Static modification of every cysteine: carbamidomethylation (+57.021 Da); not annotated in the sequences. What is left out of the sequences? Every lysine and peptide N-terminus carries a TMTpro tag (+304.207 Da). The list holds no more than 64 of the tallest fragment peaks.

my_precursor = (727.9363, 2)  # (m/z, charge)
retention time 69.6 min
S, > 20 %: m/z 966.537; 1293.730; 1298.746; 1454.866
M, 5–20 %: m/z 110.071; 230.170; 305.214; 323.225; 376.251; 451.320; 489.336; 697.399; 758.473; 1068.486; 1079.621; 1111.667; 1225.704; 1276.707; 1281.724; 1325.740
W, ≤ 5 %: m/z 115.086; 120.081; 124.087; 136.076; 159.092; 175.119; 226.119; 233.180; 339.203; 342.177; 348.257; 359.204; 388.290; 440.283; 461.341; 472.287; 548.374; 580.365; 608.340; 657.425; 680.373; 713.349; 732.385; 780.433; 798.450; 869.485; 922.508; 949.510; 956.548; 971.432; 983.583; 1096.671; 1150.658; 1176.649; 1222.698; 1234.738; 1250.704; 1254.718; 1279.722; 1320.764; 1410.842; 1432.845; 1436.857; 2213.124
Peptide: ALPATPQLPSR (very strong)
Modified residues: only the fixed ones
Elemental formula: C59[13C]7H112N16[15N]2O18
Theoretical neutral mass: 1453.8578 Da
Error: +0.2 ppm
Matched intensity: 44%
Backbone bonds with an ion: 8 of 10
Protein match: WAS/WASL-interacting protein family member 1 (Wipf1, Q6IN36)
Position in protein: 378-388
Species: Rattus norvegicus
Neutral mass: 1453.858 Da
Order not shown by the fragments: P6-Q7, P9-S10
Labelled peaks: 1454.87 precursor | 966.54 y9 | 376.25 b1 | 489.34 b2 | 1079.62 y10 | 758.47 b5 | 305.21 cleaved tag | 697.40 y6 | 175.12 y1 | 342.18 y3-NH3 | 348.26 a1 | 359.20 y3 | 657.43 b4 | 983.58 b7 | 461.34 a2 | 798.45 y7 | 339.20 internal PQL | 869.49 y8 | 680.37 y6-NH3 | 608.34 internal PATPQL | 1096.67 b8 | 780.43 y7-H2O | 949.51 y9-NH3 | 472.29 y4

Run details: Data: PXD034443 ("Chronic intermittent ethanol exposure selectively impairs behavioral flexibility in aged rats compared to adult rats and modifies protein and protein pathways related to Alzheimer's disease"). Sample organism: Rattus norvegicus. Sample conditions: material: hippocampus; time: young adult (8 weeks old at start); tmt mix: ethanol gavage and water gavage rats; fraction: 8. The digesting enzyme was trypsin. Recorded on Q Exactive HF.